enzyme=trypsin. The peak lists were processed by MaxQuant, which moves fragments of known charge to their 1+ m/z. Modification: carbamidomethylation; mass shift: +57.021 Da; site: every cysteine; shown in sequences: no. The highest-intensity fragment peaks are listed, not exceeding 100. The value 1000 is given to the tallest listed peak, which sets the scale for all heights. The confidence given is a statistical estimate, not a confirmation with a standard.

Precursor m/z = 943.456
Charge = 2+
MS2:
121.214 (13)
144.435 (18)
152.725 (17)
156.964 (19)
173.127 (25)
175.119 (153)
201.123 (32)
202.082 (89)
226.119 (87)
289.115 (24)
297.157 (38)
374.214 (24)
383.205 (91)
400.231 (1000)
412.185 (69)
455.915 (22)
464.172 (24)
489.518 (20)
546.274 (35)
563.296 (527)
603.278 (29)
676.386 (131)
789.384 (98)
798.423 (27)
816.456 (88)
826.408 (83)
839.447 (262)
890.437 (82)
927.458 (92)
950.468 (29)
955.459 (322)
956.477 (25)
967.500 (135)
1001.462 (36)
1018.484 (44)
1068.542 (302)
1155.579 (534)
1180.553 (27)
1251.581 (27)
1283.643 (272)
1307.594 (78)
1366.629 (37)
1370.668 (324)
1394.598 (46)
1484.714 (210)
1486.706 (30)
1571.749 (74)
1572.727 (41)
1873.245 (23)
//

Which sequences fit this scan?
1) LSNSNSQSTQYLYPQR - very high, 99%

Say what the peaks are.
173.13	a2
175.12	y1
201.12	b2
202.08	int(SN)
226.12	int(PQ)
289.12	int(SNS)
297.16	b3-H2O
383.21	y3-NH3
400.23	y3
546.27	y4-NH3
563.30	y4
603.28	b6
676.39	y5
839.45	y6
950.47	y7-NH3
967.50	y7
1068.54	y8
1155.58	y9
1283.64	y10
1370.67	y11
1484.71	y12
1486.71	b13
1571.75	y13